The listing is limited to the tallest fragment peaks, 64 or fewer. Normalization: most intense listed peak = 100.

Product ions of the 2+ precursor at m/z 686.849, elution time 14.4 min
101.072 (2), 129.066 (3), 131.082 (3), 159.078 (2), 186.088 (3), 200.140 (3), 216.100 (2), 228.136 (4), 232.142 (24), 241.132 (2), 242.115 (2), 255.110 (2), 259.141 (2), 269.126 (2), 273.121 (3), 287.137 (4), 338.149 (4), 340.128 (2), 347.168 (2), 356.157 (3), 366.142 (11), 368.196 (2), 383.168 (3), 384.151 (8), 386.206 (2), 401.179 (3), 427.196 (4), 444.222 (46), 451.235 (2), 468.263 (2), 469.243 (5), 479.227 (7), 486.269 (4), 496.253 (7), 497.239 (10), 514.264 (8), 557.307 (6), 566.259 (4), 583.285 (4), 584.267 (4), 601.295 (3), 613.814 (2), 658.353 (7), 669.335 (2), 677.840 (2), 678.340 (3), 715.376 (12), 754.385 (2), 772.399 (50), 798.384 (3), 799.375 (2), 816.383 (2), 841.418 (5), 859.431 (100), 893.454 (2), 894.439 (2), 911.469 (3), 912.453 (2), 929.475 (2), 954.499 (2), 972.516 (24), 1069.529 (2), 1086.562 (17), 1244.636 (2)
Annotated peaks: y2 (232.142), y3 (347.168), y4 (444.222), y5 (557.307), y6 (658.353), y7 (715.376), y8 (772.399), y9 (859.431), y10 (972.516), y11 (1086.562), y13 (1244.636), b2 (129.066), b3 (186.088), b4 (287.137), b5 (401.179), b6 (514.264), b7 (601.295), b10 (816.383), b11 (929.475), y4-17 (427.196), y8-18 (754.385), y9-18 (841.418), y10-18 (954.499), y11-17 (1069.529), y13-18^2 (613.814), b4-18 (269.126), b5-18 (383.168), b5-17 (384.151), b6-18 (496.253), b6-17 (497.239), b7-18 (583.285), b7-17 (584.267), b10-18 (798.384), b11-18 (911.469), b11-17 (912.453), a2 (101.072), a4 (259.141), a6 (486.269), precursor-18^2 (677.840), precursor-17^2 (678.340), int. GT-28 (131.082), int. GT (159.078), int. NL-28 (200.140), int. TN (216.100), int. NL (228.136), int. GTN-18 (255.110), int. GTN (273.121), int. GTNL (386.206)
Putative peptide: GAGTNLSGGTIPDGR (confident)
Bonds covered: 12 of 14 | Protein match: CO dehydrogenase flavoprotein-like, FAD-binding, subdomain 2 (DEACI_0105, A0A8S0WDR4) | Order taken from the database: G1-A2, G14-R15

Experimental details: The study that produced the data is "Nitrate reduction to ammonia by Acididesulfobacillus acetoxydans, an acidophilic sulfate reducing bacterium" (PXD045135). The biological material was derived from Acididesulfobacillus acetoxydans. Conditions of this sample: strain: DSM 29876; material: cells; medium: anoxic basal medium with glycerol and yeast extract; time: mid-exponential phase; treatment: nitrate as electron acceptor (20 mM nitrate). The sample was digested using trypsin. The measurements used Orbitrap Exploris 480 as the mass spectrometer and HCD for fragmentation.